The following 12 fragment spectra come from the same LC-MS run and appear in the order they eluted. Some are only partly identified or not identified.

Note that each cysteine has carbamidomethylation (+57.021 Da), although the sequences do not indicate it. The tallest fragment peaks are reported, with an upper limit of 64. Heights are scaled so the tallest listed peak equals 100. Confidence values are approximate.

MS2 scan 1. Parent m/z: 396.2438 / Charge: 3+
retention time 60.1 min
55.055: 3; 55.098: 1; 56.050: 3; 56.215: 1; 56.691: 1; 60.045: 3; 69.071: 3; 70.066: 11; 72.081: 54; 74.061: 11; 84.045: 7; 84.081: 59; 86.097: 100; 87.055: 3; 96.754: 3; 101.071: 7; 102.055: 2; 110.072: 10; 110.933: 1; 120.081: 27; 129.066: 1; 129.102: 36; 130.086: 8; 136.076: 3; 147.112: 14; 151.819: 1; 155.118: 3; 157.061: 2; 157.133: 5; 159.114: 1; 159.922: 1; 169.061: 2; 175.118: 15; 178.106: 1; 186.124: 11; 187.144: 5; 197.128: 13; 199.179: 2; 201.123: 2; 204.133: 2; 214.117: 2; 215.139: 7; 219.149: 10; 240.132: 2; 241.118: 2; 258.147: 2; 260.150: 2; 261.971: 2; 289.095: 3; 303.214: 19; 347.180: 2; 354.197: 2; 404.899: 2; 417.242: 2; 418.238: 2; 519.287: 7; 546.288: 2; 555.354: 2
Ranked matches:
#1 KEILAITDKR - fair, 80%
Ion assignments:
55.055: 3 [n/a]; 55.098: 1 [n/a]; 56.050: 3 [n/a]; 56.215: 1 [n/a]; 56.691: 1 [n/a]; 60.045: 3 [n/a]; 69.071: 3 [n/a]; 70.066: 11 [n/a]; 72.081: 54 [n/a]; 74.061: 11 [T immonium]; 84.045: 7 [E-H2O immonium]; 84.081: 59 [K-NH3 immonium]; 86.097: 100 [L/I immonium]; 87.055: 3 [n/a]; 96.754: 3 [n/a]; 101.071: 7 [n/a]; 102.055: 2 [E immonium]; 110.072: 10 [n/a]; 110.933: 1 [n/a]; 120.081: 27 [n/a]; 129.066: 1 [n/a]; 129.102: 36 [n/a]; 130.086: 8 [n/a]; 136.076: 3 [n/a]; 147.112: 14 [n/a]; 151.819: 1 [n/a]; 155.118: 3 [n/a]; 157.061: 2 [n/a]; 157.133: 5 [n/a]; 159.114: 1 [n/a]; 159.922: 1 [n/a]; 169.061: 2 [n/a]; 175.118: 15 [y1+]; 178.106: 1 [n/a]; 186.124: 11 [n/a]; 187.144: 5 [n/a]; 197.128: 13 [n/a]; 199.179: 2 [n/a]; 201.123: 2 [n/a]; 204.133: 2 [n/a]; 214.117: 2 [n/a]; 215.139: 7 [n/a]; 219.149: 10 [n/a]; 240.132: 2 [b2-H2O+]; 241.118: 2 [b2-NH3+]; 258.147: 2 [b2+]; 260.150: 2 [y4++]; 261.971: 2 [n/a]; 289.095: 3 [n/a]; 303.214: 19 [y2+]; 347.180: 2 [n/a]; 354.197: 2 [b3-NH3+]; 404.899: 2 [n/a]; 417.242: 2 [n/a]; 418.238: 2 [y3+]; 519.287: 7 [y4+]; 546.288: 2 [n/a]; 555.354: 2 [b5+]

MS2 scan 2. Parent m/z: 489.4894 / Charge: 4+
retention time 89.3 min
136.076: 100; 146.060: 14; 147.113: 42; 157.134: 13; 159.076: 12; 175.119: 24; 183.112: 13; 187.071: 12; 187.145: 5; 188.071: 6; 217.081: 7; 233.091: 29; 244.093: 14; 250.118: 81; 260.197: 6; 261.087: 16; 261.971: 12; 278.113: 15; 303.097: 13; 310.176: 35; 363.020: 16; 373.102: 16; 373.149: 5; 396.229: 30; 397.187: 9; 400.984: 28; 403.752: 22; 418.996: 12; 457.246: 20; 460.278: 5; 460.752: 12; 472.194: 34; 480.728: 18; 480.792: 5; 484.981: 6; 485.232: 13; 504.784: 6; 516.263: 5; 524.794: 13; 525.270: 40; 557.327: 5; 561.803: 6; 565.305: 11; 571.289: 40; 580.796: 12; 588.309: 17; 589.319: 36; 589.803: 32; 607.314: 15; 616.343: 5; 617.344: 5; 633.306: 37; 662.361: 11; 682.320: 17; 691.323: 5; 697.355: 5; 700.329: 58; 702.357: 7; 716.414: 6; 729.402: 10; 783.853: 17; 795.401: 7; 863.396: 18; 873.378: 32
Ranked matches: unidentified

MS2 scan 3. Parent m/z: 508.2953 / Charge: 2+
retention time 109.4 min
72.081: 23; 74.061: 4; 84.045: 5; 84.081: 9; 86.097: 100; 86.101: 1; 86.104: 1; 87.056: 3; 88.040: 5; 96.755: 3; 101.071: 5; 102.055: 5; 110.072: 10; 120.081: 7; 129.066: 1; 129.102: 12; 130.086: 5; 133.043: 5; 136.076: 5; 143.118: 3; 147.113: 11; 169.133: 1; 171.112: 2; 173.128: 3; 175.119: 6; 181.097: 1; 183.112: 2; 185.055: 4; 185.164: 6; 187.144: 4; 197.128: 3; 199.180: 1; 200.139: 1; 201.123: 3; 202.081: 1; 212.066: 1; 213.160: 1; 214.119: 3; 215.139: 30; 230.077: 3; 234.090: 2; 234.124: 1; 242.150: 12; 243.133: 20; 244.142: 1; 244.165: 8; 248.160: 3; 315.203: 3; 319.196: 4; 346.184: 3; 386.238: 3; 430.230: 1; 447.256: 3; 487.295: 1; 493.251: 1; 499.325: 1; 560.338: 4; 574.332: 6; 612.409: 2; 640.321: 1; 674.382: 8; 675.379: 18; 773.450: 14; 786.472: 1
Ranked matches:
#1 AGIVTSLQAR - tentative, 60%
Ion assignments:
72.081: 23 [V immonium]; 74.061: 4 [T immonium]; 84.045: 5 [Q-NH3 immonium]; 84.081: 9 [n/a]; 86.097: 100 [L/I immonium]; 86.101: 1 [n/a]; 86.104: 1 [n/a]; 87.056: 3 [n/a]; 88.040: 5 [n/a]; 96.755: 3 [n/a]; 101.071: 5 [a2+]; 102.055: 5 [n/a]; 110.072: 10 [n/a]; 120.081: 7 [n/a]; 129.066: 1 [b2+]; 129.102: 12 [n/a]; 130.086: 5 [n/a]; 133.043: 5 [n/a]; 136.076: 5 [n/a]; 143.118: 3 [internal GI-CO]; 147.113: 11 [n/a]; 169.133: 1 [n/a]; 171.112: 2 [internal GI]; 173.128: 3 [internal VT-CO]; 175.119: 6 [y1+]; 181.097: 1 [n/a]; 183.112: 2 [internal VT-H2O]; 185.055: 4 [n/a]; 185.164: 6 [internal IV-CO]; 187.144: 4 [n/a]; 197.128: 3 [n/a]; 199.180: 1 [n/a]; 200.139: 1 [n/a]; 201.123: 3 [internal VT]; 202.081: 1 [n/a]; 212.066: 1 [n/a]; 213.160: 1 [internal IV]; 214.119: 3 [n/a]; 215.139: 30 [n/a]; 230.077: 3 [n/a]; 234.090: 2 [n/a]; 234.124: 1 [n/a]; 242.150: 12 [b3+]; 243.133: 20 [n/a]; 244.142: 1 [n/a]; 244.165: 8 [n/a]; 248.160: 3 [n/a]; 315.203: 3 [n/a]; 319.196: 4 [n/a]; 346.184: 3 [n/a]; 386.238: 3 [n/a]; 430.230: 1 [internal TSLQ]; 447.256: 3 [n/a]; 487.295: 1 [y4+]; 493.251: 1 [n/a]; 499.325: 1 [n/a]; 560.338: 4 [n/a]; 574.332: 6 [y5+]; 612.409: 2 [n/a]; 640.321: 1 [n/a]; 674.382: 8 [n/a]; 675.379: 18 [y6+]; 773.450: 14 [n/a]; 786.472: 1 [n/a]

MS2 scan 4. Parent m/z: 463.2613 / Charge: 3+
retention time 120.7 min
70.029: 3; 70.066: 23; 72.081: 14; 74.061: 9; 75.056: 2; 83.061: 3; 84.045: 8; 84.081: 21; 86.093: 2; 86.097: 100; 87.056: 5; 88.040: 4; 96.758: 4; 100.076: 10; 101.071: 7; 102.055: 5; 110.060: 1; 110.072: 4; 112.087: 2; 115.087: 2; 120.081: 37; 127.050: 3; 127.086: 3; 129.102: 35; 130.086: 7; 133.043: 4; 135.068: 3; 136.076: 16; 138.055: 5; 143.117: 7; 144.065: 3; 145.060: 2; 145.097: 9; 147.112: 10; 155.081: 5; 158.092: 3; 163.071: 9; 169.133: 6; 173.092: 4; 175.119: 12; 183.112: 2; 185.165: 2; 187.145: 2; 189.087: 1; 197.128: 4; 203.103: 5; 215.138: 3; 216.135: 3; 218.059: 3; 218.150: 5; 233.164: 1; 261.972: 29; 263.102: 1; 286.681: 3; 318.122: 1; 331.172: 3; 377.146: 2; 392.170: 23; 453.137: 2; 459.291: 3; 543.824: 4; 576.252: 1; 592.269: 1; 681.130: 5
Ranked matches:
#1 ATEIRPNFLQAK - tentative, 55%
Ion assignments:
70.029: 3 [n/a]; 70.066: 23 [P immonium]; 72.081: 14 [n/a]; 74.061: 9 [y1++]; 75.056: 2 [n/a]; 83.061: 3 [n/a]; 84.045: 8 [E-H2O immonium]; 84.081: 21 [K-NH3 immonium]; 86.093: 2 [n/a]; 86.097: 100 [L/I immonium]; 87.056: 5 [N immonium]; 88.040: 4 [n/a]; 96.758: 4 [n/a]; 100.076: 10 [n/a]; 101.071: 7 [Q immonium]; 102.055: 5 [E immonium]; 110.060: 1 [n/a]; 110.072: 4 [n/a]; 112.087: 2 [R-NH3 immonium]; 115.087: 2 [n/a]; 120.081: 37 [F immonium]; 127.050: 3 [n/a]; 127.086: 3 [n/a]; 129.102: 35 [y1-H2O+]; 130.086: 7 [y1-NH3+]; 133.043: 4 [n/a]; 135.068: 3 [n/a]; 136.076: 16 [n/a]; 138.055: 5 [n/a]; 143.117: 7 [n/a]; 144.065: 3 [n/a]; 145.060: 2 [n/a]; 145.097: 9 [a2+]; 147.112: 10 [y1+]; 155.081: 5 [b2-H2O+]; 158.092: 3 [n/a]; 163.071: 9 [n/a]; 169.133: 6 [n/a]; 173.092: 4 [b2+]; 175.119: 12 [n/a]; 183.112: 2 [n/a]; 185.165: 2 [n/a]; 187.145: 2 [n/a]; 189.087: 1 [n/a]; 197.128: 4 [n/a]; 203.103: 5 [n/a]; 215.138: 3 [n/a]; 216.135: 3 [n/a]; 218.059: 3 [n/a]; 218.150: 5 [y2+]; 233.164: 1 [n/a]; 261.972: 29 [n/a]; 263.102: 1 [n/a]; 286.681: 3 [n/a]; 318.122: 1 [n/a]; 331.172: 3 [n/a]; 377.146: 2 [n/a]; 392.170: 23 [n/a]; 453.137: 2 [n/a]; 459.291: 3 [y4+]; 543.824: 4 [y9++]; 576.252: 1 [n/a]; 592.269: 1 [n/a]; 681.130: 5 [n/a]

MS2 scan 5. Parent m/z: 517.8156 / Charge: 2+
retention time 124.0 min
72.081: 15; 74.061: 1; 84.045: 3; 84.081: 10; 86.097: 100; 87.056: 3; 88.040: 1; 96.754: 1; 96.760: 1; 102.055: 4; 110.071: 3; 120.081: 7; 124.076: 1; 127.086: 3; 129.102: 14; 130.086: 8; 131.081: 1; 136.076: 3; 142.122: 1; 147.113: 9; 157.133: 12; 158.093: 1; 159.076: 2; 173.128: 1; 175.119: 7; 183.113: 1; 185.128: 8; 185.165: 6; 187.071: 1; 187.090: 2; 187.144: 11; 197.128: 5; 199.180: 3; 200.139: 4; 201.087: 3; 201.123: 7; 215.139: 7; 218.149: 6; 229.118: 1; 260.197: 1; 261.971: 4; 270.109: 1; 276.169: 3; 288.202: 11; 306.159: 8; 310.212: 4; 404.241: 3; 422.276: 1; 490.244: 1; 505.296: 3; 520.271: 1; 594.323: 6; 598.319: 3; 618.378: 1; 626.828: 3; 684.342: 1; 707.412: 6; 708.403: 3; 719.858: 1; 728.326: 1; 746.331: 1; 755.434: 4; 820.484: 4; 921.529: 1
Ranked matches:
#1 ITIIGDFKK - good, 95%
Modifications: none | Error: -0.5 ppm | Bonds covered: 6 of 8
Ion assignments:
72.081: 15 [n/a]; 74.061: 1 [T immonium]; 84.045: 3 [n/a]; 84.081: 10 [K-NH3 immonium]; 86.097: 100 [L/I immonium]; 87.056: 3 [n/a]; 88.040: 1 [D immonium]; 96.754: 1 [n/a]; 96.760: 1 [n/a]; 102.055: 4 [n/a]; 110.071: 3 [n/a]; 120.081: 7 [F immonium]; 124.076: 1 [n/a]; 127.086: 3 [n/a]; 129.102: 14 [y1-H2O+]; 130.086: 8 [y1-NH3+]; 131.081: 1 [n/a]; 136.076: 3 [n/a]; 142.122: 1 [n/a]; 147.113: 9 [y1+]; 157.133: 12 [n/a]; 158.093: 1 [n/a]; 159.076: 2 [n/a]; 173.128: 1 [n/a]; 175.119: 7 [n/a]; 183.113: 1 [n/a]; 185.128: 8 [n/a]; 185.165: 6 [n/a]; 187.071: 1 [n/a]; 187.090: 2 [n/a]; 187.144: 11 [a2+]; 197.128: 5 [b2-H2O+]; 199.180: 3 [n/a]; 200.139: 4 [n/a]; 201.087: 3 [n/a]; 201.123: 7 [n/a]; 215.139: 7 [b2+]; 218.149: 6 [n/a]; 229.118: 1 [n/a]; 260.197: 1 [n/a]; 261.971: 4 [n/a]; 270.109: 1 [n/a]; 276.169: 3 [internal FK]; 288.202: 11 [n/a]; 306.159: 8 [n/a]; 310.212: 4 [b3-H2O+]; 404.241: 3 [n/a]; 422.276: 1 [y3+]; 490.244: 1 [n/a]; 505.296: 3 [n/a]; 520.271: 1 [y4-NH3+]; 594.323: 6 [y5+]; 598.319: 3 [n/a]; 618.378: 1 [n/a]; 626.828: 3 [n/a]; 684.342: 1 [n/a]; 707.412: 6 [y6+]; 708.403: 3 [n/a]; 719.858: 1 [n/a]; 728.326: 1 [n/a]; 746.331: 1 [n/a]; 755.434: 4 [n/a]; 820.484: 4 [y7+]; 921.529: 1 [y8+]

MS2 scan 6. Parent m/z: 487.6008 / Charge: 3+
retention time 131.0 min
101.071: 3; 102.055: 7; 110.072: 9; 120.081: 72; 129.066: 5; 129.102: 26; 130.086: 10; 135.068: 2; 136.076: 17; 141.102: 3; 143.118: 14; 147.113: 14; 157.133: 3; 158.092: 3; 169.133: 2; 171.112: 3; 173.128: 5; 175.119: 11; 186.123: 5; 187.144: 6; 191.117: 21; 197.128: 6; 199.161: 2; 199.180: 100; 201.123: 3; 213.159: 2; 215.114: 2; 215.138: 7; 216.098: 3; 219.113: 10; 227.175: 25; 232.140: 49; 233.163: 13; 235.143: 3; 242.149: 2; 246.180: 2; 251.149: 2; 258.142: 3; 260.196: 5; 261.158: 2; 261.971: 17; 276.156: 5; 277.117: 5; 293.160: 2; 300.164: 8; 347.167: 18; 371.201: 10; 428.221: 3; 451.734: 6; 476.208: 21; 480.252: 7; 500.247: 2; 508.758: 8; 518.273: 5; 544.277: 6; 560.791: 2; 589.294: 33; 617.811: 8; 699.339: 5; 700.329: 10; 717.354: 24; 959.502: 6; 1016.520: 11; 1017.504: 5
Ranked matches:
#1 EVRQEFINAIGGK - speculative, 30%
Ion assignments:
101.071: 3 [Q immonium]; 102.055: 7 [a1+]; 110.072: 9 [n/a]; 120.081: 72 [F immonium]; 129.066: 5 [n/a]; 129.102: 26 [y1-H2O+]; 130.086: 10 [y1-NH3+]; 135.068: 2 [n/a]; 136.076: 17 [n/a]; 141.102: 3 [n/a]; 143.118: 14 [n/a]; 147.113: 14 [y1+]; 157.133: 3 [n/a]; 158.092: 3 [n/a]; 169.133: 2 [n/a]; 171.112: 3 [n/a]; 173.128: 5 [n/a]; 175.119: 11 [n/a]; 186.123: 5 [y2-H2O+]; 187.144: 6 [n/a]; 191.117: 21 [n/a]; 197.128: 6 [n/a]; 199.161: 2 [n/a]; 199.180: 100 [n/a]; 201.123: 3 [a2+]; 213.159: 2 [n/a]; 215.114: 2 [n/a]; 215.138: 7 [n/a]; 216.098: 3 [n/a]; 219.113: 10 [n/a]; 227.175: 25 [n/a]; 232.140: 49 [n/a]; 233.163: 13 [n/a]; 235.143: 3 [n/a]; 242.149: 2 [n/a]; 246.180: 2 [n/a]; 251.149: 2 [n/a]; 258.142: 3 [n/a]; 260.196: 5 [n/a]; 261.158: 2 [y3+]; 261.971: 17 [n/a]; 276.156: 5 [n/a]; 277.117: 5 [n/a]; 293.160: 2 [n/a]; 300.164: 8 [n/a]; 347.167: 18 [n/a]; 371.201: 10 [n/a]; 428.221: 3 [n/a]; 451.734: 6 [b7++]; 476.208: 21 [n/a]; 480.252: 7 [n/a]; 500.247: 2 [b8-NH3++]; 508.758: 8 [b8++]; 518.273: 5 [n/a]; 544.277: 6 [b9++]; 560.791: 2 [n/a]; 589.294: 33 [n/a]; 617.811: 8 [n/a]; 699.339: 5 [n/a]; 700.329: 10 [n/a]; 717.354: 24 [n/a]; 959.502: 6 [n/a]; 1016.520: 11 [b8+]; 1017.504: 5 [n/a]

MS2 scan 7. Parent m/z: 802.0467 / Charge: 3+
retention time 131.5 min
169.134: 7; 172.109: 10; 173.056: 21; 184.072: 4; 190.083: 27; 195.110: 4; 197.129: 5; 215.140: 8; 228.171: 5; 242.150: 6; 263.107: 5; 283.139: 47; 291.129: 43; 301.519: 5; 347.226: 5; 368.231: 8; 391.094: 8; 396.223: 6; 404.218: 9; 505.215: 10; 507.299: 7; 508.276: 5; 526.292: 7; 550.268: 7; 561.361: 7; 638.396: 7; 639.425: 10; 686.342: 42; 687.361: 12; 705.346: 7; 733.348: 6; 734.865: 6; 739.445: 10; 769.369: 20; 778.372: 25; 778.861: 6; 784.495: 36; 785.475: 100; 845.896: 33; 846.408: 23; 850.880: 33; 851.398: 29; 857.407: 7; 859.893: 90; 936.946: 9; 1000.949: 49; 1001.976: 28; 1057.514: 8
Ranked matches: unknown

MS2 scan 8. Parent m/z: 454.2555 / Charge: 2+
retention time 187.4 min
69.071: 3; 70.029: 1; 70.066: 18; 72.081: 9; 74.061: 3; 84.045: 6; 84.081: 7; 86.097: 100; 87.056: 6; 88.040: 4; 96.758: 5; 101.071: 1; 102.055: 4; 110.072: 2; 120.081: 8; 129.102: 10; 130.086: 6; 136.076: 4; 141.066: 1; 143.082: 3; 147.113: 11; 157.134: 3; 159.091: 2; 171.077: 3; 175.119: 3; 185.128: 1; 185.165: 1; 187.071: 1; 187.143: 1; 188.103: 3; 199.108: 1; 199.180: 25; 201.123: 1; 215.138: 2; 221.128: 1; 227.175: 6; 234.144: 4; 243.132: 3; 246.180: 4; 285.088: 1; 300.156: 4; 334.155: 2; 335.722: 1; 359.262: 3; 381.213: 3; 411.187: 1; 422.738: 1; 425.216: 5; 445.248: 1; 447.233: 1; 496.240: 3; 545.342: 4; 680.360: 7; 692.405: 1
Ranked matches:
#1 NTFWLVK - fair, 80%
Ion assignments:
69.071: 3 [n/a]; 70.029: 1 [n/a]; 70.066: 18 [n/a]; 72.081: 9 [V immonium]; 74.061: 3 [T immonium]; 84.045: 6 [n/a]; 84.081: 7 [K-NH3 immonium]; 86.097: 100 [L/I immonium]; 87.056: 6 [a1+]; 88.040: 4 [n/a]; 96.758: 5 [n/a]; 101.071: 1 [n/a]; 102.055: 4 [n/a]; 110.072: 2 [n/a]; 120.081: 8 [F immonium]; 129.102: 10 [y1-H2O+]; 130.086: 6 [y1-NH3+]; 136.076: 4 [n/a]; 141.066: 1 [n/a]; 143.082: 3 [n/a]; 147.113: 11 [y1+]; 157.134: 3 [n/a]; 159.091: 2 [W immonium]; 171.077: 3 [n/a]; 175.119: 3 [n/a]; 185.128: 1 [n/a]; 185.165: 1 [n/a]; 187.071: 1 [n/a]; 187.143: 1 [n/a]; 188.103: 3 [a2+]; 199.108: 1 [n/a]; 199.180: 25 [n/a]; 201.123: 1 [n/a]; 215.138: 2 [n/a]; 221.128: 1 [n/a]; 227.175: 6 [n/a]; 234.144: 4 [n/a]; 243.132: 3 [n/a]; 246.180: 4 [y2+]; 285.088: 1 [n/a]; 300.156: 4 [n/a]; 334.155: 2 [internal FW]; 335.722: 1 [n/a]; 359.262: 3 [y3+]; 381.213: 3 [n/a]; 411.187: 1 [n/a]; 422.738: 1 [n/a]; 425.216: 5 [n/a]; 445.248: 1 [parent-H2O++]; 447.233: 1 [internal FWL]; 496.240: 3 [n/a]; 545.342: 4 [y4+]; 680.360: 7 [n/a]; 692.405: 1 [y5+]

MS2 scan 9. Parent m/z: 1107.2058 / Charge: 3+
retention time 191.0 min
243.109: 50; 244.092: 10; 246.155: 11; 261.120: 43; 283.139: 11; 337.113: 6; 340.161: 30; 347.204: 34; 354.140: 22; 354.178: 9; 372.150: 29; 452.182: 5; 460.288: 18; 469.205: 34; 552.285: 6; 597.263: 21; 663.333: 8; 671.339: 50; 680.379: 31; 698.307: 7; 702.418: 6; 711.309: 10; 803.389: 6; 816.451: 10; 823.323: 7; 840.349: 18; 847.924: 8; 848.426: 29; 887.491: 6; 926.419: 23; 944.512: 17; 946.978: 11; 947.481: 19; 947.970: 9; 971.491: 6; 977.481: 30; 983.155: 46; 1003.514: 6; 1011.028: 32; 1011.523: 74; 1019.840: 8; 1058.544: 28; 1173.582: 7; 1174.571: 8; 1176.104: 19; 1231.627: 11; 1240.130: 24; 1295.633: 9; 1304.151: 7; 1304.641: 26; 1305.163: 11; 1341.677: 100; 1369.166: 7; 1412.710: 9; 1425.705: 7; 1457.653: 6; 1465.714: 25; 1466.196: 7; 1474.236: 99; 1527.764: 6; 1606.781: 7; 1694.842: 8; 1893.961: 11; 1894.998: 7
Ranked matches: unidentified

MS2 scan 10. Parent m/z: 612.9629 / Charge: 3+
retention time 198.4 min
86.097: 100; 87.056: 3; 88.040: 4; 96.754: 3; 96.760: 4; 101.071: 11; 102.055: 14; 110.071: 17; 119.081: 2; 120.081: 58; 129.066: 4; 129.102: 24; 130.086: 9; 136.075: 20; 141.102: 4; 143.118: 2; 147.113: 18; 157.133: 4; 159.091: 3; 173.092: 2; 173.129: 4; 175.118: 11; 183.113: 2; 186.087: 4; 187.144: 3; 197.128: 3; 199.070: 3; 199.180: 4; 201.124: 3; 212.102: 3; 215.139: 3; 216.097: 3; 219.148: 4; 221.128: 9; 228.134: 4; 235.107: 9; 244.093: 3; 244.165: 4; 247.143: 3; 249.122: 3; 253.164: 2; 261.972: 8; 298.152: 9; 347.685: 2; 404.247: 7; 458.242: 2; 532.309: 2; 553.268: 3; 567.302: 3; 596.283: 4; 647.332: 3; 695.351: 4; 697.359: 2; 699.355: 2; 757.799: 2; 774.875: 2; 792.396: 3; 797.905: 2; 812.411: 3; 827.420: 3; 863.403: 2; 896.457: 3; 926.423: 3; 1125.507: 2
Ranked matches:
#1 QSFIHVFDTDDQGSLK - good, 90%
Modifications: none | Error: -1.2 ppm | Bonds covered: 7 of 15
Ion assignments:
86.097: 100 [L/I immonium]; 87.056: 3 [n/a]; 88.040: 4 [D immonium]; 96.754: 3 [n/a]; 96.760: 4 [n/a]; 101.071: 11 [a1+]; 102.055: 14 [n/a]; 110.071: 17 [H immonium]; 119.081: 2 [n/a]; 120.081: 58 [F immonium]; 129.066: 4 [n/a]; 129.102: 24 [y1-H2O+]; 130.086: 9 [y1-NH3+]; 136.075: 20 [n/a]; 141.102: 4 [n/a]; 143.118: 2 [n/a]; 147.113: 18 [y1+]; 157.133: 4 [n/a]; 159.091: 3 [n/a]; 173.092: 2 [n/a]; 173.129: 4 [internal SL-CO]; 175.118: 11 [n/a]; 183.113: 2 [internal SL-H2O]; 186.087: 4 [internal QG]; 187.144: 3 [n/a]; 197.128: 3 [n/a]; 199.070: 3 [b2-NH3+]; 199.180: 4 [n/a]; 201.124: 3 [internal SL]; 212.102: 3 [n/a]; 215.139: 3 [n/a]; 216.097: 3 [b2+]; 219.148: 4 [internal VF-CO]; 221.128: 9 [n/a]; 228.134: 4 [n/a]; 235.107: 9 [internal SF]; 244.093: 3 [internal DQ]; 244.165: 4 [n/a]; 247.143: 3 [internal VF]; 249.122: 3 [n/a]; 253.164: 2 [n/a]; 261.972: 8 [n/a]; 298.152: 9 [b5-H2O++]; 347.685: 2 [b6-H2O++]; 404.247: 7 [y4+]; 458.242: 2 [b4-H2O+]; 532.309: 2 [y5+]; 553.268: 3 [n/a]; 567.302: 3 [n/a]; 596.283: 4 [b5-NH3+]; 647.332: 3 [y6+]; 695.351: 4 [b6-NH3+]; 697.359: 2 [n/a]; 699.355: 2 [n/a]; 757.799: 2 [n/a]; 774.875: 2 [n/a]; 792.396: 3 [n/a]; 797.905: 2 [n/a]; 812.411: 3 [n/a]; 827.420: 3 [n/a]; 863.403: 2 [y8+]; 896.457: 3 [n/a]; 926.423: 3 [n/a]; 1125.507: 2 [y10+]

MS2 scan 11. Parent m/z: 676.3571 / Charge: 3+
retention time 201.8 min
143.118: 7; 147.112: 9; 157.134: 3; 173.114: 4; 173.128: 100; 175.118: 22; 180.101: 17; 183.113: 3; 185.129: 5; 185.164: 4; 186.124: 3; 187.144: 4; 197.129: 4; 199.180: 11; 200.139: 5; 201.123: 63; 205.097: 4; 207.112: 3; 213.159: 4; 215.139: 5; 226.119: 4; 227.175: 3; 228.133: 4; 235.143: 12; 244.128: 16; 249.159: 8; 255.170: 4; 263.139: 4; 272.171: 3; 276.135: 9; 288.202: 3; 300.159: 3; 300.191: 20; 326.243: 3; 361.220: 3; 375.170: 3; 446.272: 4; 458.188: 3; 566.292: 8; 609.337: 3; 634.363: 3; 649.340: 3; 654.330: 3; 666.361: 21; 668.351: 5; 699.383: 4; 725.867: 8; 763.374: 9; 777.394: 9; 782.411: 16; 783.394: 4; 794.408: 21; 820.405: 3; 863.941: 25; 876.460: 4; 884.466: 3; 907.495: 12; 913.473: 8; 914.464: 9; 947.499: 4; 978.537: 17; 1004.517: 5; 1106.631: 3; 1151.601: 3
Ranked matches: no reliable match
A peptide near this m/z would explain some peaks: SLVYLDNDKAIQGYGTIR, 3+, precursor 676.02. Ions: y1+ at 175.118, b2+ at 201.123, y2+ at 288.202, b3+ at 300.191, y4+ at 446.272, y5+ at 609.337, y6+ at 666.361, y8+ at 907.495, y9+ at 978.537, y10+ at 1106.631

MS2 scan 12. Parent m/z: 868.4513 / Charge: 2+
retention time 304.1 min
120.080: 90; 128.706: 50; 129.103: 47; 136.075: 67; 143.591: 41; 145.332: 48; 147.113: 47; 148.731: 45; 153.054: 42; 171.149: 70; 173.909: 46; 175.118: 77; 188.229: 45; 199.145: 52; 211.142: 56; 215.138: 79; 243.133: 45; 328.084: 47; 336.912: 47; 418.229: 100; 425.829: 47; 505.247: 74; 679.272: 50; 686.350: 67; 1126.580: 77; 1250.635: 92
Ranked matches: no reliable match

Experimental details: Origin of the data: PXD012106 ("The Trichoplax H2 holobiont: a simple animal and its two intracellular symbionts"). Source organism: Trichoplax sp. H2. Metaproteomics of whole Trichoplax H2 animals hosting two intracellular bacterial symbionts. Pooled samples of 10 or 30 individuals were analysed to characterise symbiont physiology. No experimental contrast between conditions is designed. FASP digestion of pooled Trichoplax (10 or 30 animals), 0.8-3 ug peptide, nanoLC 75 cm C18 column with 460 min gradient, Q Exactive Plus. Recorded for this sample: material: whole animals. Digested with trypsin. Fragmentation by HCD.